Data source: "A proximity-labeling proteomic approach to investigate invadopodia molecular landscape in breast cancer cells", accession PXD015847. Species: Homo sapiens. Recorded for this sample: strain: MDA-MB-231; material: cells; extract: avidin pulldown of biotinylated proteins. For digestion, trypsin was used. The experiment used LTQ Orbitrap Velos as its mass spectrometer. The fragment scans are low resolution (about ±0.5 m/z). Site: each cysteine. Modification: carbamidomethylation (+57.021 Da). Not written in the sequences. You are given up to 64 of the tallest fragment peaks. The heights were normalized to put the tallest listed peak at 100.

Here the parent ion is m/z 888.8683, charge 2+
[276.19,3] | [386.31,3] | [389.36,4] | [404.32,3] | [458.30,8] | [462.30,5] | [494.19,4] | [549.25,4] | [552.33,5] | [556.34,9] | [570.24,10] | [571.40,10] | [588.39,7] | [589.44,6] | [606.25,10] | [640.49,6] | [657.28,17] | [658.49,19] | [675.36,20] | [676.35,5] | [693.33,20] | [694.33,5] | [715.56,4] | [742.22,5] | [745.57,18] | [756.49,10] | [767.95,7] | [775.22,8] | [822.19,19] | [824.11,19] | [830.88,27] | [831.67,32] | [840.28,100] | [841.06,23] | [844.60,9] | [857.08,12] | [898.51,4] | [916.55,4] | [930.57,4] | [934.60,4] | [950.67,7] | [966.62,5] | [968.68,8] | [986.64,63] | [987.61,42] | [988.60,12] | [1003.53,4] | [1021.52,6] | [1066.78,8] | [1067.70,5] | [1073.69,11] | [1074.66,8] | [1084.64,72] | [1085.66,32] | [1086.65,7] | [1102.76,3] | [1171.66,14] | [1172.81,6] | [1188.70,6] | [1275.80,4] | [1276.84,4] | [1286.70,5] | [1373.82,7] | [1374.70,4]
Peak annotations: 276.19: y2 +TR | 389.36: y3 +L | 556.34: y4 +S(+79.97) | 756.49: y6 +SL | 930.57: y8 +SS | 1084.64: y10 +PG | 1171.66: y11 +S | 1286.70: y12 +D | 1373.82: y13 +S | 404.32: b5 | 606.25: b7 +SD | 693.33: b8 +S | 1021.52: b12 | 458.30: y4-H3PO4 | 571.40: y5-H3PO4 | 658.49: y6-H3PO4 | 745.57: y7-H3PO4 | 986.64: y10-H3PO4 | 1073.69: y11-H3PO4 | 1188.70: y12-H3PO4 | 1275.80: y13-H3PO4 | 767.95: y16-H3PO4²⁺ | 386.31: b5-H2O | 588.39: b7-H2O | 675.36: b8-H2O | 916.55: b11-H2O | 1003.53: b12-H2O | 840.28: precursor-H3PO4²⁺ | 694.33: b8 isotope | 1074.66: y11-H3PO4 isotope | 1085.66: y10 isotope | 1172.81: y11 isotope | 1276.84: y13-H3PO4 isotope | 1374.70: y13 isotope
Candidate sequences:
1. GSSGDSDSPGSSSLS(+79.97)LTR	70%
2. GSSGDSDSPGSSS(+79.97)LSLTR	20%
3. GSSGDSDSPGSSSLSLT(+79.97)R	5%
From protein: SH3 and PX domain-containing protein 2A (SH3PXD2A, Q5TCZ1); Position in protein: 637-654; Organism: Homo sapiens; Measured neutral mass: 1775.722 Da